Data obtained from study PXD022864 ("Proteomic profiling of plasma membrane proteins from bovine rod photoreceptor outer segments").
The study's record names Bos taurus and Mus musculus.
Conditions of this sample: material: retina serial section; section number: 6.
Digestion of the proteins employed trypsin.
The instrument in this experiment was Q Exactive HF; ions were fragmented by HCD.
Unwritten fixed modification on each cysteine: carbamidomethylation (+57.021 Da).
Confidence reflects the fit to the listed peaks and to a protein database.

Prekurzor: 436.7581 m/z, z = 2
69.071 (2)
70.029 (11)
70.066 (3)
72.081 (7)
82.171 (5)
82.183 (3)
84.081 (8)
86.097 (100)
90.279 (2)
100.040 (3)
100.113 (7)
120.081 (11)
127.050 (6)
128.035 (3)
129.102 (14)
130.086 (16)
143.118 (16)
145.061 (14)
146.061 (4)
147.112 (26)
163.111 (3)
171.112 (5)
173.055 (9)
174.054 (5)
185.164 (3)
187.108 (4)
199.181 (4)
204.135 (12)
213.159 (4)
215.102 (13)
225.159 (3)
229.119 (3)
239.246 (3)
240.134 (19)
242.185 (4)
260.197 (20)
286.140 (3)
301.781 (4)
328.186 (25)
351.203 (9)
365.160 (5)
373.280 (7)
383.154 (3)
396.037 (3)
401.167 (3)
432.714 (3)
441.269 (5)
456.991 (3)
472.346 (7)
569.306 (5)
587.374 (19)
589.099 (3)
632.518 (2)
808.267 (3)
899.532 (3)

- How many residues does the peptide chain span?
  8 residues in total.

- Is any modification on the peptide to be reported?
  None.

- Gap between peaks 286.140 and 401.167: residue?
  Gap: 115.027 | Match: aspartate (D) | Residue mass: 115.027

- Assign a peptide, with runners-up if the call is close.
  - ADVDVLIK	0.99

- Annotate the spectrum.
    72.081 imm. V
  84.081 imm. K-NH3
  86.097 imm. L/I
  129.102 y1-H2O
  130.086 y1-NH3
  147.112 y1
  185.164 int VL-CO
  187.108 int DV-CO
  213.159 int VL
  215.102 int DV
  242.185 y2-H2O
  260.197 y2
  286.140 b3
  328.186 int DVL
  373.280 y3
  383.154 b4-H2O
  401.167 b4
  441.269 int DVLI
  472.346 y4
  587.374 y5

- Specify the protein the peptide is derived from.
  Parathyroid hormone (PTH, P01268, Bos taurus), residues 104 to 111.

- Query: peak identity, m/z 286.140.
  m/z 286.140 corresponds to b3, i.e. the first 3 residues (ADV), charge 1+.